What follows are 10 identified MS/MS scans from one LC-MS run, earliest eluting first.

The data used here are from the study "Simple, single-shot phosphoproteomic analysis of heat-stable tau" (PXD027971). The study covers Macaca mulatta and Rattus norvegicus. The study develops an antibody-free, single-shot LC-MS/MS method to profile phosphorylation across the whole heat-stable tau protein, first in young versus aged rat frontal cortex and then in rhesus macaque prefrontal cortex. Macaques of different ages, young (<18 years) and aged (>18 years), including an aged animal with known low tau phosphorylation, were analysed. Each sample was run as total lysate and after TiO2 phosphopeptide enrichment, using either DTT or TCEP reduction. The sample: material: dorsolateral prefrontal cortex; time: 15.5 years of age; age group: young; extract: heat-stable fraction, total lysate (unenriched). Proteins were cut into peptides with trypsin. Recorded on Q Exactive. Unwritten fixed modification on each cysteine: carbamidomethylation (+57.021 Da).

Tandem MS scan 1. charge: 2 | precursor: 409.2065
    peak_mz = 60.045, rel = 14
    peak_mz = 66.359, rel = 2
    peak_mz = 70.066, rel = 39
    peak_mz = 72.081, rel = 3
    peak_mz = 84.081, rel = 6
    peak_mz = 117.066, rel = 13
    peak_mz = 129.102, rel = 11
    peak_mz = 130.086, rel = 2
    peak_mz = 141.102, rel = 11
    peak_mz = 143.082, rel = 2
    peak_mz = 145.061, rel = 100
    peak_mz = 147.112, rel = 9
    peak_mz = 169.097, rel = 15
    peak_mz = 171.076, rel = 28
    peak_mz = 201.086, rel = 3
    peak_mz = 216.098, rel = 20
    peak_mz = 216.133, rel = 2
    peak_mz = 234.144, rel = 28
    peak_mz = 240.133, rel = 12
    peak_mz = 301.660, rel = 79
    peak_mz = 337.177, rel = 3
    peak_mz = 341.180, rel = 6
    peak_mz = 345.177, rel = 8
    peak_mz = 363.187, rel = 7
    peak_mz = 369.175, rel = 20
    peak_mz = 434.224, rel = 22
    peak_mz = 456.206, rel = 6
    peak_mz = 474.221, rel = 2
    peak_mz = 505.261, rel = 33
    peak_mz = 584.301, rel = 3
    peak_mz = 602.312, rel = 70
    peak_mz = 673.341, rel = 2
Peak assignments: 147.112 y1 | 234.144 y2 | 363.187 y3 | 434.224 y4 | 505.261 y5 | 602.312 y6 | 301.660 y6^2+ | 337.177 y7^2+ | 145.061 b2 | 216.098 b3 | 129.102 y1-H2O | 130.086 y1-NH3 | 216.133 y2-H2O | 345.177 y3-H2O | 584.301 y6-H2O | 60.045 a1 | 117.066 a2 | 141.102 internal-AP-CO | 143.082 internal-AA | 169.097 internal-AP | 201.086 internal-AE | 240.133 internal-APA | 369.175 internal-PAAE | 456.206 internal-PAAES | 70.066 P immonium | 84.081 K-NH3 immonium
Proposed peptide: SGAPAAESK (secure, 99%)
Modifications: none
Share of listed intensity explained: 93%
Bond coverage: 7 of 8
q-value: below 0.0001
Source protein: 14 kDa phosphohistidine phosphatase (PHPT1, H9ER03)
Observed mass: 816.398 Da
Order not shown by the fragments: S1-G2

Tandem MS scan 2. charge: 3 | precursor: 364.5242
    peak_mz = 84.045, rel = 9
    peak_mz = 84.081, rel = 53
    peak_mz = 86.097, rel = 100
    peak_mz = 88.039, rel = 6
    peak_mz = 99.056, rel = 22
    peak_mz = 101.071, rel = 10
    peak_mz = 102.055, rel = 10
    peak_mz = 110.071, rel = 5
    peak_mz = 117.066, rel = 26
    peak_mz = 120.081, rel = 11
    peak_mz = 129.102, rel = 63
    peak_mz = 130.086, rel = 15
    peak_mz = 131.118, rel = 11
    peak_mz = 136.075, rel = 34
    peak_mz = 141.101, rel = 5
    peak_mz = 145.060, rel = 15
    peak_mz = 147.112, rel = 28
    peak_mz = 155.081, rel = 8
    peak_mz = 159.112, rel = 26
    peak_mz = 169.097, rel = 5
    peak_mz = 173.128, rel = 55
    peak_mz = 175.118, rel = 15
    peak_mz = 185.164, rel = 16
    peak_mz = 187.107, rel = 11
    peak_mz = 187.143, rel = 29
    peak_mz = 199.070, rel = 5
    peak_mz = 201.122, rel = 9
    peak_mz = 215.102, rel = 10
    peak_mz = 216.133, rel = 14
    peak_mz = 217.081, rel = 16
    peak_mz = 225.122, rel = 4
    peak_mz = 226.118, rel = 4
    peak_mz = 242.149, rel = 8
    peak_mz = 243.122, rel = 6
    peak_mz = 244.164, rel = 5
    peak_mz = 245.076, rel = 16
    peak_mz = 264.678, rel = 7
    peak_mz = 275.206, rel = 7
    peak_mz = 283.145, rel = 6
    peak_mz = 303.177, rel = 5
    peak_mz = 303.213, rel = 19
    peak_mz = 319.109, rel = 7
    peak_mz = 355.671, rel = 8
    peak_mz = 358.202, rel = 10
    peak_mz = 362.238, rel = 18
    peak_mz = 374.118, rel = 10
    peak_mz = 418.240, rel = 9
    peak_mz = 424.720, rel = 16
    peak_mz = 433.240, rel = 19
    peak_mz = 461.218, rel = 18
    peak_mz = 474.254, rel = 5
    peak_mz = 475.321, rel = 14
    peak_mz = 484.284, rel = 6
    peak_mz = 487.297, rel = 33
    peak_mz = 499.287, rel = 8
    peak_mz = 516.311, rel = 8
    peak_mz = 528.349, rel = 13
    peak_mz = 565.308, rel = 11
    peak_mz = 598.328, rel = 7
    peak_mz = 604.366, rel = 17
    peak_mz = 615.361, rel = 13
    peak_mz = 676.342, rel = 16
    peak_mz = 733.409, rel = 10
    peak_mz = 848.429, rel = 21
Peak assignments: 147.112 y1 | 275.206 y2 | 362.238 y3 | 475.321 y4 | 604.366 y5 | 733.409 y6 | 848.429 y7 | 424.720 y7^2+ | 474.254 y8^2+ | 145.060 b2 | 129.102 y1-H2O | 130.086 y1-NH3 | 358.202 y6-H2O^2+ | 226.118 b3-H2O | 117.066 a2 | 216.133 a3 | 374.118 internal-DEE | 84.045 E-H2O immonium | 84.081 K-NH3 immonium | 86.097 L/I immonium | 88.039 D immonium | 102.055 E immonium
Proposed peptide: GSVDEELSKK (secure, 99%)
Modifications: none
Share of listed intensity explained: 46%
Bond coverage: 8 of 9
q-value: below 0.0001
Source protein: Protein phosphatase 1 regulatory inhibitor subunit 2 (PPP1R2, F6T1H7)
Observed mass: 1090.551 Da
Order not shown by the fragments: G1-S2

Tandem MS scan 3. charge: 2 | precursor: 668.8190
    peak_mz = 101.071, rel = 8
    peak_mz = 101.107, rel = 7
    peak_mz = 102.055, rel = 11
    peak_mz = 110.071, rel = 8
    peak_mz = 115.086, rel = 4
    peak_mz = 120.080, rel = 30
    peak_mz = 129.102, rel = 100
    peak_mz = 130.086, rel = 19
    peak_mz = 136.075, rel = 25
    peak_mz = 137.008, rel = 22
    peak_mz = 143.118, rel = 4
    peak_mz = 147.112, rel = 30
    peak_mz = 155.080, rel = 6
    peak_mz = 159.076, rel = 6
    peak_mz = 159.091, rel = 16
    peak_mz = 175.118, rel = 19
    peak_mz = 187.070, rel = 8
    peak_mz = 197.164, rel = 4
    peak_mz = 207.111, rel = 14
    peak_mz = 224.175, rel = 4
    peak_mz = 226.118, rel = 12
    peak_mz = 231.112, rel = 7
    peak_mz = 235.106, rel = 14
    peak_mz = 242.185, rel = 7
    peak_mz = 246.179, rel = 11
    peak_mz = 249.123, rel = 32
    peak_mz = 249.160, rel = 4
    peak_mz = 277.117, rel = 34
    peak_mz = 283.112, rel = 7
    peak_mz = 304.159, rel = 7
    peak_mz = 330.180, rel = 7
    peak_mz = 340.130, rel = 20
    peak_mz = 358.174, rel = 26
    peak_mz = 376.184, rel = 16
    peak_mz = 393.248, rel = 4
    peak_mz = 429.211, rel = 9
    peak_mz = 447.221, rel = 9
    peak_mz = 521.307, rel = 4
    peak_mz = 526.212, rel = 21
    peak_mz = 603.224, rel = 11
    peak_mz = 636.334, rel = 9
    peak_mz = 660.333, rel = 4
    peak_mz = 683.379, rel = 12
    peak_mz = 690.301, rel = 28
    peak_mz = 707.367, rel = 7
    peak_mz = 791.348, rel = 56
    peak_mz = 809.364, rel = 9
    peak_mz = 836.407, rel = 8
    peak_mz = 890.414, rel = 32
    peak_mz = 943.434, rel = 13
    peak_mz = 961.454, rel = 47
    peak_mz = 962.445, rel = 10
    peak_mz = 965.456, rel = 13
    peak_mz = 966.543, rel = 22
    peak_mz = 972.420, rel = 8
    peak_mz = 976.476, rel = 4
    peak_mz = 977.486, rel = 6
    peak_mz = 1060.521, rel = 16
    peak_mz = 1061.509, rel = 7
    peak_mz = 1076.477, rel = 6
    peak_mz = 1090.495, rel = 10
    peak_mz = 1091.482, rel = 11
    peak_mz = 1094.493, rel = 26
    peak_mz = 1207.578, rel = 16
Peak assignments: 175.118 y1 | 304.159 y2 | 690.301 y6 | 791.348 y7 | 890.414 y8 | 961.454 y9 | 1060.521 y10 | 1207.578 y11 | 277.117 b2 | 376.184 b3 | 447.221 b4 | 943.434 y9-H2O | 358.174 b3-H2O | 429.211 b4-H2O | 102.055 a1 | 249.123 a2 | 159.076 internal-TG | 120.080 F immonium
Proposed peptide: EFVAVTGAEEER (probable, 90%)
Modifications: none
Share of listed intensity explained: 41%
Bond coverage: 8 of 11
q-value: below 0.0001
Observed mass: 1335.623 Da
Order not shown by the fragments: G7-E10
Likely also present: KLEEEGEQFVK [z=2] - 147.112 y1 | 242.185 b2 | 246.179 y2 | 393.248 y3 | 521.307 y4 | 707.367 y6 | 836.407 y7 | 965.456 y8 | 1090.495 b9 | 1094.493 y9

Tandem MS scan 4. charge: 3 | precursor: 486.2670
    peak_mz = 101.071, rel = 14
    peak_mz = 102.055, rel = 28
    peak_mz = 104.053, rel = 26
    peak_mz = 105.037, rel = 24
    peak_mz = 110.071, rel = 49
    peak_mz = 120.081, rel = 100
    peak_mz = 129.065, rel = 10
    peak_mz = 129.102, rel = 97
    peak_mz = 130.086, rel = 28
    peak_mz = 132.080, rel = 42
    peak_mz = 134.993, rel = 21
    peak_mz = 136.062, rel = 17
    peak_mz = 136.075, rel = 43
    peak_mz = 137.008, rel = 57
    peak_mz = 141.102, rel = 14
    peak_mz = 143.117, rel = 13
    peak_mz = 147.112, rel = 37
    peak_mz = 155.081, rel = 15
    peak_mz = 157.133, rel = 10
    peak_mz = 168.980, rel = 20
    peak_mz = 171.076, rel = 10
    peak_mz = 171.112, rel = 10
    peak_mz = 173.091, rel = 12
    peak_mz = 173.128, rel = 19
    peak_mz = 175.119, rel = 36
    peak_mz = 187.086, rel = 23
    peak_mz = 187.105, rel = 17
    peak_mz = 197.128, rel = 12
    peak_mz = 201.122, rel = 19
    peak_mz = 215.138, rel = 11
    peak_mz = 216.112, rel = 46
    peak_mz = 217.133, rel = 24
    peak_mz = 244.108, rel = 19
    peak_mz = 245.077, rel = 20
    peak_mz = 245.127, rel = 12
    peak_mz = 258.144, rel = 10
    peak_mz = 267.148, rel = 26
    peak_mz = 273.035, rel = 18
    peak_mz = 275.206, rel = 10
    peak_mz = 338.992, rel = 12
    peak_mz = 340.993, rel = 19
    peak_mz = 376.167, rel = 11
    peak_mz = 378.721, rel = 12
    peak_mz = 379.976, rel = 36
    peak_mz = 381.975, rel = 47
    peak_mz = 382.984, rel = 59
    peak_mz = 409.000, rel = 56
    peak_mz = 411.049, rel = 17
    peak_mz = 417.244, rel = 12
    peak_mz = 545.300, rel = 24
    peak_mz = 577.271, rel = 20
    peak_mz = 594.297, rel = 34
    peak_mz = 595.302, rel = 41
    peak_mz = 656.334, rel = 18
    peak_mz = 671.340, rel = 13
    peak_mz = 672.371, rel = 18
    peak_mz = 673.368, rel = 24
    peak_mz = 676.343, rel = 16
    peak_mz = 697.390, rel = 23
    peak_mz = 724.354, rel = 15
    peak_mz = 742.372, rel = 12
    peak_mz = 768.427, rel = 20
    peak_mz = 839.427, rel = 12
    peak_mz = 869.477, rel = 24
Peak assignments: 175.119 y1 | 417.244 y3 | 545.300 y4 | 673.368 y5 | 671.340 b5 | 656.334 y5-NH3 | 768.427 y6-H2O | 101.071 Q immonium | 102.055 E immonium
Proposed peptide: RKQEELQQLER (probable, 90%)
Modifications: none
Share of listed intensity explained: 12%
Bond coverage: 5 of 10
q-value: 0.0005
Observed mass: 1455.779 Da
Order not shown by the fragments: R1-E5, L9-E10

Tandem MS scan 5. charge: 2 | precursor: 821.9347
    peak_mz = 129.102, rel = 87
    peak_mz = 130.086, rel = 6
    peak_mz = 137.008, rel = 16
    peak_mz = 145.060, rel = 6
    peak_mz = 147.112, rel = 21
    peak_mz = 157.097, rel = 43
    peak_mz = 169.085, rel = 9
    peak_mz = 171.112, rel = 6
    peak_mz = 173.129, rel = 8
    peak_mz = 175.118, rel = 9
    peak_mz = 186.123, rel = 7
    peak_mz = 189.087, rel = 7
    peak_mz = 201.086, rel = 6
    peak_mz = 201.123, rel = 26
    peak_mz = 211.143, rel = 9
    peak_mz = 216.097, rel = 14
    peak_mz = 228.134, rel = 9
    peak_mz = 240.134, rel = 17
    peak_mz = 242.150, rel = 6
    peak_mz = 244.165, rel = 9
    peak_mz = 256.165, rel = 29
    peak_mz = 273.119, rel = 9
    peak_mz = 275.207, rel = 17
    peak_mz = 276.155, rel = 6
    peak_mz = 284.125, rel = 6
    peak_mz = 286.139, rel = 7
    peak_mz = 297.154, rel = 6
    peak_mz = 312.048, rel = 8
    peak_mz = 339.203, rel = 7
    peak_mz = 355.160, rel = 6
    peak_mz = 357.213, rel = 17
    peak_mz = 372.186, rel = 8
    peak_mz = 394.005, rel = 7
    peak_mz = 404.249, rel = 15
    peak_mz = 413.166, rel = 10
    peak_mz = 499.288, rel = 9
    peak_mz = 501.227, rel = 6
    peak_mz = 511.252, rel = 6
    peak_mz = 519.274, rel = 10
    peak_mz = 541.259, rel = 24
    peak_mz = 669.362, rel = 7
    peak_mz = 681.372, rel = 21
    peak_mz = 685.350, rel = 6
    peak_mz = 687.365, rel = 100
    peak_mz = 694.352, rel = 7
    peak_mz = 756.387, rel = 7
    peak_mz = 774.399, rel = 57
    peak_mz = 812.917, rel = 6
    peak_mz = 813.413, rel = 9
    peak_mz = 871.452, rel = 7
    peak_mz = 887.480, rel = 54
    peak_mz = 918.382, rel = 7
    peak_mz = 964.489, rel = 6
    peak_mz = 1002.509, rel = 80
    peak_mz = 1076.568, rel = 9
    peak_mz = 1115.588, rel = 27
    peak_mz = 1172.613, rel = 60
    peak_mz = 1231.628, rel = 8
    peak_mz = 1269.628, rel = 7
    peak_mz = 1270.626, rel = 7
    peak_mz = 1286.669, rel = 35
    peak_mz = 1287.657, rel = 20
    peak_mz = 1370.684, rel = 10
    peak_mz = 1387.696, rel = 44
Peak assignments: 147.112 y1 | 275.207 y2 | 404.249 y3 | 519.274 y4 | 687.365 y6 | 774.399 y7 | 887.480 y8 | 1002.509 y9 | 1115.588 y10 | 1172.613 y11 | 1387.696 y13 | 694.352 y13^2+ | 157.097 b2 | 256.165 b3 | 357.213 b4 | 756.387 b8 | 130.086 y1-NH3 | 669.362 y6-H2O | 1269.628 y12-NH3 | 1370.684 y13-NH3 | 685.350 y13-H2O^2+ | 339.203 b4-H2O | 511.252 b6-NH3 | 129.102 a2 | 813.413 p-NH3^2+ | 171.112 internal-GL | 173.129 internal-VT-CO | 201.123 internal-VT | 216.097 internal-TN | 273.119 internal-TNG | 284.125 internal-PAD | 286.139 internal-GLD | 372.186 internal-VTNG | 413.166 internal-PADE | 541.259 internal-PADEK | 1270.626 y12-NH3 M+1
Proposed peptide: GVVTNGLDLSPADEKK (secure, 99%)
Modifications: none
Share of listed intensity explained: 75%
Bond coverage: 13 of 15
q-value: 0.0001
Observed mass: 1641.855 Da
Order not shown by the fragments: G1-V2, P11-A12

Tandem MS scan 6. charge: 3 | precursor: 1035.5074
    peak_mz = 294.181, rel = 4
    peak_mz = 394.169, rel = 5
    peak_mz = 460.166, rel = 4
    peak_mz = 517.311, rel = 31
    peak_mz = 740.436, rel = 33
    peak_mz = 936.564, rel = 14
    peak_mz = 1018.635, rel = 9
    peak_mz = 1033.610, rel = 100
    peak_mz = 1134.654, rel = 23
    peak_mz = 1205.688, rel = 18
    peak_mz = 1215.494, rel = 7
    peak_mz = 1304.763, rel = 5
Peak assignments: 740.436 y6 | 936.564 y8 | 1033.610 y9 | 517.311 y9^2+ | 1134.654 y10 | 1205.688 y11 | 1304.763 y12 | 1215.494 b11 | 460.166 b5-H2O | 294.181 internal-PPV
Proposed peptide: DSSTSYTETKDPSSGQEVATPPVPQLQVR (probable, 90%)
Modifications: none
Share of listed intensity explained: 95%
Bond coverage: 7 of 28
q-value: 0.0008
Source protein: Apoptotic chromatin condensation inducer in the nucleus (ACIN1, A0A1D5QZ94)
Observed mass: 3103.500 Da
Order not shown by the fragments: D1-D11, P12-E17, P22-V23, P24-R29

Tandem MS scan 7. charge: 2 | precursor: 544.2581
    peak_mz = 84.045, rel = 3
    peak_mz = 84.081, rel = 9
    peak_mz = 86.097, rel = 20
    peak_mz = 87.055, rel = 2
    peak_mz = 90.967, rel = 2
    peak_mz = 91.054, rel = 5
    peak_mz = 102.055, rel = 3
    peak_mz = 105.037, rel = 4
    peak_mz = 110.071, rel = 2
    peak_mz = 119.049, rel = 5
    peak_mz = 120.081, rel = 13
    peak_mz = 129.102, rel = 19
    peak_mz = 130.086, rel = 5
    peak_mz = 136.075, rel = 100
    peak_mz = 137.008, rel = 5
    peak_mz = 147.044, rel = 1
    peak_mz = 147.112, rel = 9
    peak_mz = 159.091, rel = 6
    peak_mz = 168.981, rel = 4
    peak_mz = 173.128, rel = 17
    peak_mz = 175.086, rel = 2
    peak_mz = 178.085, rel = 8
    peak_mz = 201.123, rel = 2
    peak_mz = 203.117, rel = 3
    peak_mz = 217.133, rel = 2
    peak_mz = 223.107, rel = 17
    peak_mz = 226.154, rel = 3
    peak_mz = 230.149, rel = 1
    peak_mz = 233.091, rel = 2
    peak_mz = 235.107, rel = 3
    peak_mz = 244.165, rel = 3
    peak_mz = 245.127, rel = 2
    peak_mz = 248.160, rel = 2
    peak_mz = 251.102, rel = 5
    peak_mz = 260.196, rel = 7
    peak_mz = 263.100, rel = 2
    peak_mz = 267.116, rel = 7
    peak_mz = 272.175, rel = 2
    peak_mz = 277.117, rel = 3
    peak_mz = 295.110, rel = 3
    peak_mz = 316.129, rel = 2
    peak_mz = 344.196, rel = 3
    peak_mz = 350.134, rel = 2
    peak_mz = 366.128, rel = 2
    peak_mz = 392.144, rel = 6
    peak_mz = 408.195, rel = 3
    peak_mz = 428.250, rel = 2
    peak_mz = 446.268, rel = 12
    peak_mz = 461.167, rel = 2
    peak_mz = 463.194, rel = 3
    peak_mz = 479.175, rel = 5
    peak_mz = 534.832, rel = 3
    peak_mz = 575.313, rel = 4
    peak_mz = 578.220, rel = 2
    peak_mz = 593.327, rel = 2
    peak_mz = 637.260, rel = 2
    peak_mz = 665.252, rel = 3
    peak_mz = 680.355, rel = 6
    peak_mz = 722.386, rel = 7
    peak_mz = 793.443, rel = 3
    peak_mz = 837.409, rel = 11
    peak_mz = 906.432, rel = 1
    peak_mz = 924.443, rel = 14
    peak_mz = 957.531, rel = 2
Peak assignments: 147.112 y1 | 260.196 y2 | 575.313 y4 | 722.386 y5 | 837.409 y6 | 924.443 y7 | 251.102 b2 | 366.128 b3 | 129.102 y1-H2O | 130.086 y1-NH3 | 906.432 y7-H2O | 233.091 b2-H2O | 223.107 a2 | 235.107 internal-DF-CO | 263.100 internal-DF | 277.117 internal-FE | 316.129 internal-EW | 350.134 internal-SDF | 392.144 internal-DFE | 463.194 internal-FEW | 479.175 internal-SDFE | 578.220 internal-DFEW | 84.045 E-H2O immonium | 84.081 K-NH3 immonium | 86.097 L/I immonium | 102.055 E immonium | 120.081 F immonium | 136.075 Y immonium | 159.091 W immonium
Proposed peptide: YSDFEWLK (secure, 99%)
Modifications: none
Share of listed intensity explained: 69%
Bond coverage: 6 of 7
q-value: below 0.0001
Observed mass: 1086.502 Da
Order not shown by the fragments: E5-W6
Likely also present: M[Oxidation]FLSFPTTK [z=2] - 248.160 y2 | 295.110 b2 | 408.195 b3 | 593.327 y5 | 680.355 y6 | 793.443 y7

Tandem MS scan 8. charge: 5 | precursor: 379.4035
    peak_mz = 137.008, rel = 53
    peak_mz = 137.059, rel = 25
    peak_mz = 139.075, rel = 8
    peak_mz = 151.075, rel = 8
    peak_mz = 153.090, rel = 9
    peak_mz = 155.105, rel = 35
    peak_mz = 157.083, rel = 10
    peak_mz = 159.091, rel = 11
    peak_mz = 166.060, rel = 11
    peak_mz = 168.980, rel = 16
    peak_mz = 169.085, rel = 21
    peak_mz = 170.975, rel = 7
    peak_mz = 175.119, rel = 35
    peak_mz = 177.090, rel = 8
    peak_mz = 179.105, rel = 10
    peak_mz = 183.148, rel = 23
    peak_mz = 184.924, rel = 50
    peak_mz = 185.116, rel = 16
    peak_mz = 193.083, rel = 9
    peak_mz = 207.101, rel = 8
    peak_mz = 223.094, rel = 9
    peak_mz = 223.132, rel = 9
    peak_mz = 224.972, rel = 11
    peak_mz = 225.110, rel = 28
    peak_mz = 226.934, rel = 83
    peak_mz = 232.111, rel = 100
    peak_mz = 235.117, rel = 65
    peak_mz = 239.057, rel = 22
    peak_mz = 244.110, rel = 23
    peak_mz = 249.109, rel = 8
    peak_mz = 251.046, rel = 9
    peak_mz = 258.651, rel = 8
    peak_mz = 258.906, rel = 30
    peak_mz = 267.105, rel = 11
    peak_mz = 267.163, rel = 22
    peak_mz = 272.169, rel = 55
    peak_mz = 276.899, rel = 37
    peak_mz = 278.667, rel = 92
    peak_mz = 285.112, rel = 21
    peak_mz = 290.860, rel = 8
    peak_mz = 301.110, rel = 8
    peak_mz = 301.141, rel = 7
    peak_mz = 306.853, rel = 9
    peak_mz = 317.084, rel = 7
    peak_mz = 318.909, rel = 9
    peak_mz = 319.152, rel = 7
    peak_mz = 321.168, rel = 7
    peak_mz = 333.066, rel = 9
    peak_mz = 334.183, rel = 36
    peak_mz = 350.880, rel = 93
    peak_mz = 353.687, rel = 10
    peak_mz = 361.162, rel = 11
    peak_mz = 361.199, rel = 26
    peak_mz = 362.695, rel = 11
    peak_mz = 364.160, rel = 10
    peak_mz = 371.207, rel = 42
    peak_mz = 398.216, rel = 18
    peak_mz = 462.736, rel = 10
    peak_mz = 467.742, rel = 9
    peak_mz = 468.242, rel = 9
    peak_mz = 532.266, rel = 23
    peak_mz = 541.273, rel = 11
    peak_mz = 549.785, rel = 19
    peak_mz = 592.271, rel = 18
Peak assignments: 175.119 y1 | 272.169 y2 | 278.667 y5^2+ | 371.207 y7^2+ | 549.785 y10^2+ | 398.216 b6^2+ | 462.736 b7^2+ | 541.273 b14^3+ | 334.183 y6-NH3^2+ | 362.695 y7-NH3^2+ | 301.110 internal-DGQ | 364.160 internal-PHE | 592.271 internal-PHELD | 159.091 W immonium
Proposed peptide: KVWFPHELDGQGARPR (probable, 90%)
Modifications: none
Share of listed intensity explained: 26%
Bond coverage: 6 of 15
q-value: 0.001
Observed mass: 1891.981 Da
Order not shown by the fragments: K1-H6, L8-D9, G10-Q11, G12-R14

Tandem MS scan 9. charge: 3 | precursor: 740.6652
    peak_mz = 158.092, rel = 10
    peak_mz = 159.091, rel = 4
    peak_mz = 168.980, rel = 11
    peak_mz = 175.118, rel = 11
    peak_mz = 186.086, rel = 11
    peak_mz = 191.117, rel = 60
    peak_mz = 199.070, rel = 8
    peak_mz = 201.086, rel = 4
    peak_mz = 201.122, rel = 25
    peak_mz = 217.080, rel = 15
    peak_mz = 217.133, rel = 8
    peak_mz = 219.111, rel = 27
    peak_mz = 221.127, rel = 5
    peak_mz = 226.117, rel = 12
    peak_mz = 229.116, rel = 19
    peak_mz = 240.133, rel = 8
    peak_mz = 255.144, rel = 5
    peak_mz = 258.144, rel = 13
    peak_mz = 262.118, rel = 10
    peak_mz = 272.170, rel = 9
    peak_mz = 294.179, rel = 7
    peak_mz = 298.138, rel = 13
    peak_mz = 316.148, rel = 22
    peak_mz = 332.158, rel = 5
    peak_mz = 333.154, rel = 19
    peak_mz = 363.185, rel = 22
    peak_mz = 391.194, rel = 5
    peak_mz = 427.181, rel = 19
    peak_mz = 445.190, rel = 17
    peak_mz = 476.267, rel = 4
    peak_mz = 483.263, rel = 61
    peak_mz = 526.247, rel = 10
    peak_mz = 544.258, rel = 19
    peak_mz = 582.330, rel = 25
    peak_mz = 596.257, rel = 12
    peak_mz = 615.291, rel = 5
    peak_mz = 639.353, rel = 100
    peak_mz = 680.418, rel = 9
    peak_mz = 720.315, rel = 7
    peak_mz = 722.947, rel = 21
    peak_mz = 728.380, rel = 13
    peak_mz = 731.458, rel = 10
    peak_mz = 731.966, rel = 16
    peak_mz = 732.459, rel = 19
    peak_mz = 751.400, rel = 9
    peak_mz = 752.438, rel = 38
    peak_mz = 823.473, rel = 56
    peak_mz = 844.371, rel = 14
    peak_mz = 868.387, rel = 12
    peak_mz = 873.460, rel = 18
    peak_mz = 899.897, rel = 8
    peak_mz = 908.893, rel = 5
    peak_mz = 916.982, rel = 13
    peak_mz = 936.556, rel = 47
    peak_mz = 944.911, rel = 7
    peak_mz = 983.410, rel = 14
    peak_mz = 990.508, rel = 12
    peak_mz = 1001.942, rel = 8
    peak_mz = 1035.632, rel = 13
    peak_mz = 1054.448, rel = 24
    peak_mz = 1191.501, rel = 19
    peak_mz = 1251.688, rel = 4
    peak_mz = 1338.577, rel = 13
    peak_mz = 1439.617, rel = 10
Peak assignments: 363.185 y3 | 476.267 y4 | 868.387 y7 | 983.410 y8 | 1054.448 y9 | 1191.501 y10 | 596.257 y10^2+ | 1338.577 y11 | 1439.617 y12 | 720.315 y12^2+ | 844.371 y14^2+ | 908.893 y15^2+ | 219.111 b2 | 333.154 b3 | 258.144 y2-H2O | 191.117 a2
Proposed peptide: AFNAETFTFHADMCTLSEK (secure, 99%)
Modifications: only the fixed ones
Share of listed intensity explained: 25%
Bond coverage: 12 of 18
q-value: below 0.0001
Observed mass: 2218.974 Da
Order not shown by the fragments: A1-F2, T6-F7, M13-T15, S17-K19

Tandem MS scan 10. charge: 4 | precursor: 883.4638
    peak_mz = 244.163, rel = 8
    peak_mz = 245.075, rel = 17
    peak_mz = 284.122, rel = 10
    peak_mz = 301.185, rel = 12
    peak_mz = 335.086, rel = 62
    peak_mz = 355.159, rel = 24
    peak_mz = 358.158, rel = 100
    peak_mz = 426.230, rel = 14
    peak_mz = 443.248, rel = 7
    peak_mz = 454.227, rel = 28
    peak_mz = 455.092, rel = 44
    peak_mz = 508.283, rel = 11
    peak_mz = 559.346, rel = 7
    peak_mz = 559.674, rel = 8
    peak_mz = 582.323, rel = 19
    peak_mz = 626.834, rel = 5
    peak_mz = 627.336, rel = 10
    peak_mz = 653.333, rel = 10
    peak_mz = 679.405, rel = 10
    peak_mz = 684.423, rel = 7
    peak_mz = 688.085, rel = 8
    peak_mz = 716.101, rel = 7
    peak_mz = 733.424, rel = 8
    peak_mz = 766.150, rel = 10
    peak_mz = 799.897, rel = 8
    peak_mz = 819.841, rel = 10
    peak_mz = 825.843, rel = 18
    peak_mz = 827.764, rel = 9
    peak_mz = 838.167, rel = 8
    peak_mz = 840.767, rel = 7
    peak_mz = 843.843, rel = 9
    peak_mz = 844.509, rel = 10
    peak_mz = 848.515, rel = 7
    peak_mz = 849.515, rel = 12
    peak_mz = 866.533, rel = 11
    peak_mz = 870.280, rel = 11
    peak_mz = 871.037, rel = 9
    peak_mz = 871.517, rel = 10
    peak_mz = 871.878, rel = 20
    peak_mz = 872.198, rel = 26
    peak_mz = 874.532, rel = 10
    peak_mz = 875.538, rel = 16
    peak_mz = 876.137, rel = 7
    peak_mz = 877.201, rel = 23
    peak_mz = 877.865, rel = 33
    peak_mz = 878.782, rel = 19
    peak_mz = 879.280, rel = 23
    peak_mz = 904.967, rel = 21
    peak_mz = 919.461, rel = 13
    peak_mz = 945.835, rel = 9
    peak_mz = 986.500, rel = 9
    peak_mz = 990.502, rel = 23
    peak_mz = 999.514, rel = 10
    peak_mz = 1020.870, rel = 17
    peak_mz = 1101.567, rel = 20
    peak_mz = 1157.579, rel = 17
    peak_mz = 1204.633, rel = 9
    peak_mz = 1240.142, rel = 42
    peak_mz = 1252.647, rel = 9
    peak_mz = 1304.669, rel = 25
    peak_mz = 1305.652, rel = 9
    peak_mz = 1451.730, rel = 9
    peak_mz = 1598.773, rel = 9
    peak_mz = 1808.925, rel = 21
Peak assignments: 244.163 y2 | 301.185 y3 | 733.424 y7 | 999.514 y9 | 1157.579 y11 | 1304.669 y12 | 1451.730 y13 | 1598.773 y14 | 799.897 y14^2+ | 1808.925 y16 | 904.967 y16^2+ | 986.500 y17^2+ | 1240.142 y22^2+ | 1020.870 y28^3+ | 1101.567 y30^3+ | 358.158 b3 | 284.122 internal-PEG | 355.159 internal-PEGA | 454.227 internal-PEGAV | 508.283 internal-PPANK | 582.323 internal-PEGAVK
Proposed peptide: IDELPEGAVKPPANKYPIFFFGTHETAFLGPK (probable, 90%)
Modifications: none
Share of listed intensity explained: 41%
Bond coverage: 14 of 31
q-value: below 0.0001
Observed mass: 3529.826 Da
Order not shown by the fragments: I1-D2, P5-K10, P11-K15, P17-I18, G22-T23, H24-E25, T26-L29, P31-K32